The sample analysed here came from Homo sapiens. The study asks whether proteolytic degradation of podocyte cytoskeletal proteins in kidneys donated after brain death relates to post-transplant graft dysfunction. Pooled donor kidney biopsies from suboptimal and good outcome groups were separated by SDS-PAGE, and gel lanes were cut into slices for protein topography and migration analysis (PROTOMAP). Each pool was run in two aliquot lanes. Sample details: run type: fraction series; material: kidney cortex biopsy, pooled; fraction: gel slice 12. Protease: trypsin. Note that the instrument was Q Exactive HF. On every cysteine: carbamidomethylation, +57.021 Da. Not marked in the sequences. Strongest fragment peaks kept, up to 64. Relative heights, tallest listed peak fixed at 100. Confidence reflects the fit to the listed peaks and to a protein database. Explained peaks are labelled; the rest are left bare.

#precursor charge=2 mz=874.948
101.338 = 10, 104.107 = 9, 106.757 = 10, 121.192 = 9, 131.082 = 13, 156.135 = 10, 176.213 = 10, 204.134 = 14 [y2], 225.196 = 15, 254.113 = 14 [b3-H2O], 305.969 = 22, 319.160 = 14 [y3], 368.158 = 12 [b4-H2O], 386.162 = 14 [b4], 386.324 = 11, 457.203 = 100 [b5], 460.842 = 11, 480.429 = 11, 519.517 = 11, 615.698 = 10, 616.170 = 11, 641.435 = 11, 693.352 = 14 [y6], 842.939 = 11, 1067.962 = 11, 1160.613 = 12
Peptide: (ac)-AGTNALLMLENFIDGK
Probability: 0.90
Formula: C77H125N19O25S
Theoretical neutral mass: 1747.8815 Da
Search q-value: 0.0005
Protein match: 2-aminomuconic semialdehyde dehydrogenase (ALDH8A1, Q9H2A2)
Protein's organism: Homo sapiens
Observed mass: 1747.881 Da